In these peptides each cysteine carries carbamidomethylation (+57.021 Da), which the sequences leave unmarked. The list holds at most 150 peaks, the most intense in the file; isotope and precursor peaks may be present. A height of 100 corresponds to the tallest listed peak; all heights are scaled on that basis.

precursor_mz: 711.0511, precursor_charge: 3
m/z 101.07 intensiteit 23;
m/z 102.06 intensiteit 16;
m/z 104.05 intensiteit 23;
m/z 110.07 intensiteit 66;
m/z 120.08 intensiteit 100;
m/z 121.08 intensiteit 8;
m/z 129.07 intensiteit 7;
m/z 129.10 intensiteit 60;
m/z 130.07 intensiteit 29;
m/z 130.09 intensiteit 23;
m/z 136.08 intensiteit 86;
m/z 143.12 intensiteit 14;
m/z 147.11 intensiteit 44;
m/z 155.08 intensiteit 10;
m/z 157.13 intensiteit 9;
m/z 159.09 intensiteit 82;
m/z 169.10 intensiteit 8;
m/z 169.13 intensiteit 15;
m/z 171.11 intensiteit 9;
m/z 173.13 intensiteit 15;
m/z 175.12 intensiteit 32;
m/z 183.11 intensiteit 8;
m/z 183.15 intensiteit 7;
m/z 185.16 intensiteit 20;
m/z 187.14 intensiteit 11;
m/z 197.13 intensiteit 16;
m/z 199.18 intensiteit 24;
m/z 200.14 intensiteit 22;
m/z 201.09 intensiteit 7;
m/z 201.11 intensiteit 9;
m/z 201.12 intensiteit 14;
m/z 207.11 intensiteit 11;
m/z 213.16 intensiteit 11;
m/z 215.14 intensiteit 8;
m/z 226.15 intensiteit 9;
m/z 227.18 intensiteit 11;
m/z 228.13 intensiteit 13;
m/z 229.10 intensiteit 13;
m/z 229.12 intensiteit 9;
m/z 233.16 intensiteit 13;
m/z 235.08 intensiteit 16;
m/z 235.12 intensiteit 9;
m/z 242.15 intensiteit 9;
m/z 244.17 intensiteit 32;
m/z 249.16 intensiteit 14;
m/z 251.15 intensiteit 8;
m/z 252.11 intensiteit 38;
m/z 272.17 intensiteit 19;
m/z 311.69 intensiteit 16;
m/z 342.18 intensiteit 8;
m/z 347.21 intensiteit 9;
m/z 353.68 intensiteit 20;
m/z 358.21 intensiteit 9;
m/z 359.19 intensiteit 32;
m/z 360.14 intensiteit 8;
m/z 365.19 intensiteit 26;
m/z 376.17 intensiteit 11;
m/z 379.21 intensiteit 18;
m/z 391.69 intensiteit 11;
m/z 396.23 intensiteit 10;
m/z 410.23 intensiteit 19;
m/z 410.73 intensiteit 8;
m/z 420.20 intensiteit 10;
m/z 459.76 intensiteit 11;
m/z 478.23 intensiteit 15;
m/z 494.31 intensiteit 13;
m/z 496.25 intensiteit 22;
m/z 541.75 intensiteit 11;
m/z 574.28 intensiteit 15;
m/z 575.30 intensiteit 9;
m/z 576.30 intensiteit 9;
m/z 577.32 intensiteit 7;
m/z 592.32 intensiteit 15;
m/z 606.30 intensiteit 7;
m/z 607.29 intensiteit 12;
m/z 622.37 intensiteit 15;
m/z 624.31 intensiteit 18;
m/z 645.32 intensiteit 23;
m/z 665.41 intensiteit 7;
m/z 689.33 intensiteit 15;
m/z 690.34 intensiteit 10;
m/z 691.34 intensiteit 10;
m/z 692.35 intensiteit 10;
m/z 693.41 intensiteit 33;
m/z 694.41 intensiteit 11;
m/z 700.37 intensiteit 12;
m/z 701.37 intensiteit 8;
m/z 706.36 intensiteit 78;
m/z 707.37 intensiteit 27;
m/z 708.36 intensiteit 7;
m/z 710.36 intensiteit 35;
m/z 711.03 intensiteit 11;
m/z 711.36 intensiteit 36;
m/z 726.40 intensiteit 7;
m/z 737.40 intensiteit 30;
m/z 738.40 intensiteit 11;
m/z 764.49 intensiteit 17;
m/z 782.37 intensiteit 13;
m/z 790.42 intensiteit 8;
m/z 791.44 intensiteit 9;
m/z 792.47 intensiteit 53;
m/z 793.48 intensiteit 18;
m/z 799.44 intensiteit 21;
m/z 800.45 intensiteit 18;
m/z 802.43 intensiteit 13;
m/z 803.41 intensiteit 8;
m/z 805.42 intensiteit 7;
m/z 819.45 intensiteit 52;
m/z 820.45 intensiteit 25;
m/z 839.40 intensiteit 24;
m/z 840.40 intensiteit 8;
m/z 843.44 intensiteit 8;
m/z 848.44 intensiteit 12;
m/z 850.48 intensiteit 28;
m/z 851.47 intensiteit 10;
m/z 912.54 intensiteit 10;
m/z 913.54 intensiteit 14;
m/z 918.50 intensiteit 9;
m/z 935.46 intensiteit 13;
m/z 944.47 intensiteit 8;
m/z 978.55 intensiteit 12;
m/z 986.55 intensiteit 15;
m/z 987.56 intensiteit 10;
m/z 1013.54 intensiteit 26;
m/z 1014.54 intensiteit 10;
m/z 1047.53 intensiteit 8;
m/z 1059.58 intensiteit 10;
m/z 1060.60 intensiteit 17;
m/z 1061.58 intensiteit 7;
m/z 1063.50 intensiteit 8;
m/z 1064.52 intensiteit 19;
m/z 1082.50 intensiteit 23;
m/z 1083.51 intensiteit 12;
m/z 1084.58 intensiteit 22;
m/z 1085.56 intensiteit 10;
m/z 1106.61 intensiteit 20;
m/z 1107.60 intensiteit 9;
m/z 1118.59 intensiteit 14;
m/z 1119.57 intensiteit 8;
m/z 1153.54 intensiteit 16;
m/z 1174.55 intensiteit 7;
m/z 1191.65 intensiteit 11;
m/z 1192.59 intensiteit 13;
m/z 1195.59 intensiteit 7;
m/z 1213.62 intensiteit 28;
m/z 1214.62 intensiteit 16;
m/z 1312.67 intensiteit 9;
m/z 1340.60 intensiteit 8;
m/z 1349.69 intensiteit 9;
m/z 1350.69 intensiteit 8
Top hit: NHILNNLVEAYLIQHPDK (secure)
Formula: C96H151N27O28 | Precursor mass error: +4.4 ppm | Share of listed intensity explained: 38% | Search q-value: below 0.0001 | Order not fixed by the main ion series: N1-H2, L4-N5, P16-D17
Ion assignments: Imm-Y 136.08, b6 706.36, Imm-H 110.07, y1-H2O 129.10, b7 819.45, y1 147.11, b2 252.11, y3 359.19, y6 737.40, y7 850.48, y10 1213.62, b6 13C 707.37, y8 1013.54, b3 365.19, b7 13C 820.45, y1-NH3 130.09, Imm-Q 101.07, y4 496.25, y9 1084.58, b6(2+) 353.68, b7(2+) 410.23, internal-IQH 379.21, y5 624.31, y10 13C 1214.62, Imm-E 102.06, b2-NH3 235.08, b5 592.32, b6-NH3 689.33, b10 1118.59, b7-NH3 802.43, b8(2+) 459.76, y6 13C 738.40, y8 13C 1014.54, b6-NH3 13C 690.34, b5-NH3 575.30, internal-LNN 342.18, b7(2+) 13C 410.73, y5-H2O 606.30

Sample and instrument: organism=Homo sapiens. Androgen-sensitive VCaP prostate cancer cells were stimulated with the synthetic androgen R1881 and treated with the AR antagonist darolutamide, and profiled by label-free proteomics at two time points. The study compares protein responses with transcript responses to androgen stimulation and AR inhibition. Sample details: strain: VCaP; material: prostate cancer cell line. Digested with trypsin. How were the spectra acquired? On Q Exactive Plus, using HCD.